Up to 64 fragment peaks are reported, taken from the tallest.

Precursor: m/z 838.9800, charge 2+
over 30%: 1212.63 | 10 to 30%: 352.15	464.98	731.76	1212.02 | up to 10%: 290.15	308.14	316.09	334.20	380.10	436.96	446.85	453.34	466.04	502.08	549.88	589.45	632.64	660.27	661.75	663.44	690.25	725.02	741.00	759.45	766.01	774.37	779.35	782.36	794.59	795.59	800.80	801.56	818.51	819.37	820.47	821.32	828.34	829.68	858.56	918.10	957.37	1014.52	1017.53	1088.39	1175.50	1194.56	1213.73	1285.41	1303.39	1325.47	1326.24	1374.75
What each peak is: 660.27 (y6), 858.56 (y8), 1212.63 (y12), 731.76 (y14^2), 352.15 (b3), 464.98 (b4), 819.37 (b8), 1017.53 (b10), 334.20 (b3-18), 801.56 (b8-18), 466.04 (b4 13C), 1213.73 (y12 13C)
Ranked matches:
1) ITHIPTGVVVASQAQR: high, 99%
Mods: none
Elemental formula: C73H125N23O22
Calculated monoisotopic mass: 1675.9370 Da
Mass error: +5.1 ppm
Matched intensity: 66%
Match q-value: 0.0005
From protein: Peptide chain release factor 2 (prfB, A0A2T5IMI8)
Order not shown by the fragments: I1-T2, P5-V8, A11-R16

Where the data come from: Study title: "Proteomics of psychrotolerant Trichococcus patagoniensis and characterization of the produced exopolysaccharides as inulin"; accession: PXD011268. Sample from Trichococcus patagoniensis. Sample details: strain: DSM 18806T; material: cells; treatment: growth at 30 °C; extract: French press lysate, in-gel tryptic digest; fraction: gel slice b. The proteins underwent trypsin digestion. Fragmentation was carried out by CID, with LTQ Orbitrap as the instrument. MS2 resolution: low (0.5 m/z tolerance).